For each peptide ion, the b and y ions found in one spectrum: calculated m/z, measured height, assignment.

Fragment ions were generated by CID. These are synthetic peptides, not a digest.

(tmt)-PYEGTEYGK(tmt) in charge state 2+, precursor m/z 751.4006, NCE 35
m=327.2230 h=0.010 (b1)
m=376.2757 h=0.140 (y1)
m=433.2972 h=0.250 (y2)
m=490.2863 h=0.250 (b2)
m=596.3605 h=0.610 (y3)
m=619.3289 h=0.800 (b3)
m=676.3503 h=0.160 (b4)
m=725.4031 h=0.200 (y4)
m=777.3980 h=0.140 (b5)
m=826.4508 h=0.160 (y5)
m=883.4723 h=1.000 (y6)
m=906.4406 h=0.500 (b6)
m=1012.5148 h=0.290 (y7)
m=1069.5039 h=0.200 (b7)
m=1126.5254 h=0.110 (b8)
m=1175.5781 h=0.140 (y8)

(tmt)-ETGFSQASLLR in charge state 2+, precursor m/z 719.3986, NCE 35
m=288.2030 h=0.040 (y2)
m=359.2128 h=0.610 (b1)
m=401.2871 h=0.060 (y3)
m=460.2605 h=0.280 (b2)
m=461.2613 h=0.050 (y8²⁺)
m=488.3191 h=0.120 (y4)
m=489.7720 h=0.040 (y9²⁺)
m=517.2819 h=0.270 (b3)
m=559.3562 h=0.160 (y5)
m=664.3503 h=0.570 (b4)
m=687.4148 h=0.140 (y6)
m=751.3824 h=0.220 (b5)
m=774.4468 h=0.330 (y7)
m=879.4410 h=0.320 (b6)
m=921.5153 h=0.160 (y8)
m=950.4781 h=0.310 (b7)
m=978.5367 h=0.530 (y9)
m=1037.5101 h=0.370 (b8)
m=1079.5844 h=1.000 (y10)
m=1150.5941 h=0.390 (b9)
m=1263.6782 h=0.520 (b10)

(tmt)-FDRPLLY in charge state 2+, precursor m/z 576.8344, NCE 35
m=182.0812 h=0.050 (y1)
m=295.1652 h=0.120 (y2)
m=373.2133 h=0.050 (b4²⁺)
m=377.2386 h=0.080 (b1)
m=408.2493 h=0.020 (y3)
m=429.7554 h=0.360 (b5²⁺)
m=486.2974 h=1.000 (b6²⁺)
m=492.2656 h=0.780 (b2)
m=505.3021 h=0.140 (y4)
m=648.3667 h=0.230 (b3)
m=661.4032 h=0.580 (y5)
m=776.4301 h=0.090 (y6)
m=858.5035 h=0.050 (b5)
m=971.5876 h=0.050 (b6)

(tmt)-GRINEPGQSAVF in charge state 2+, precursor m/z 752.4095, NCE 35
m=265.1547 h=0.010 (y2)
m=423.2238 h=0.020 (y4)
m=443.2928 h=0.030 (b2)
m=448.7612 h=0.010 (b6²⁺)
m=477.2719 h=0.020 (b7²⁺)
m=541.3012 h=0.120 (b8²⁺)
m=556.3768 h=0.010 (b3)
m=584.8173 h=0.200 (b9²⁺)
m=608.3038 h=0.010 (y6)
m=620.3358 h=1.000 (b10²⁺)
m=669.8700 h=0.810 (b11²⁺)
m=670.4198 h=0.420 (b4)
m=705.3566 h=0.160 (y7)
m=799.4623 h=0.300 (b5)
m=953.5366 h=0.020 (b7)
m=1081.5952 h=0.040 (b8)
m=1168.6272 h=0.010 (b9)
m=1239.6643 h=0.050 (b10)

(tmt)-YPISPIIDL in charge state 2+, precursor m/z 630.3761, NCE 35
m=247.1288 h=0.237 (y2)
m=360.2129 h=0.290 (y3)
m=393.2336 h=0.132 (b1)
m=570.3497 h=0.658 (y5)
m=603.3704 h=0.553 (b3)
m=657.3818 h=0.290 (y6)
m=690.4024 h=1.000 (b4)
m=867.5186 h=0.105 (y8)
m=900.5392 h=1.000 (b6)
m=1013.6233 h=0.579 (b7)
m=1128.6503 h=0.105 (b8)